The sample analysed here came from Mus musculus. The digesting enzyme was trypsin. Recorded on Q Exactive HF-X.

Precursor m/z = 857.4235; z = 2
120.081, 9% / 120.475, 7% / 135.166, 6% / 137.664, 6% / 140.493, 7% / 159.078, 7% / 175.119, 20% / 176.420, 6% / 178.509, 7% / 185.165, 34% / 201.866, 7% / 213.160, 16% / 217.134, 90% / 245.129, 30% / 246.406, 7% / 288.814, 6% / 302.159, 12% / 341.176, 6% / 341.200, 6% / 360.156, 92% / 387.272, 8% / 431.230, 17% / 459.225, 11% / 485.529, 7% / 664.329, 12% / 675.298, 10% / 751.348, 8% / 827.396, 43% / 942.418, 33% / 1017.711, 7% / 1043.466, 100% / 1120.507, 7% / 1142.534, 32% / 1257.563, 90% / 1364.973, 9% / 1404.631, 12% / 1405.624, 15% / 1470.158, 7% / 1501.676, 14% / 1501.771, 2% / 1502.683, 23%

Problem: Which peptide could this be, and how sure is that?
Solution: {"VLPFN(deam)VTDYC(mmts)QLVR": "99%"}

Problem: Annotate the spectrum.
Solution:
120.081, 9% Imm-F / 120.475, 7% none / 135.166, 6% none / 137.664, 6% none / 140.493, 7% none / 159.078, 7% none / 175.119, 20% y1 / 176.420, 6% none / 178.509, 7% none / 185.165, 34% a2 / 201.866, 7% none / 213.160, 16% b2 / 217.134, 90% internal-PF-28 / 245.129, 30% internal-PF / 246.406, 7% none / 288.814, 6% none / 302.159, 12% none / 341.176, 6% none / 341.200, 6% none / 360.156, 92% internal-PFN(deam) / 387.272, 8% y3 / 431.230, 17% none / 459.225, 11% internal-PFN(deam)V / 485.529, 7% none / 664.329, 12% y5 / 675.298, 10% internal-PFN(deam)VTD / 751.348, 8% y12^2 / 827.396, 43% y6 / 942.418, 33% y7 / 1017.711, 7% none / 1043.466, 100% y8 / 1120.507, 7% none / 1142.534, 32% y9 / 1257.563, 90% y10 / 1364.973, 9% none / 1404.631, 12% y11 / 1405.624, 15% y11 iso1 / 1470.158, 7% none / 1501.676, 14% y12 / 1501.771, 2% none / 1502.683, 23% y12 iso1

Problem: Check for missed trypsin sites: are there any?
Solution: Zero.

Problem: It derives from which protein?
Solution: Fibrillin-1 (Fbn1, Q61554), residues 446 to 459.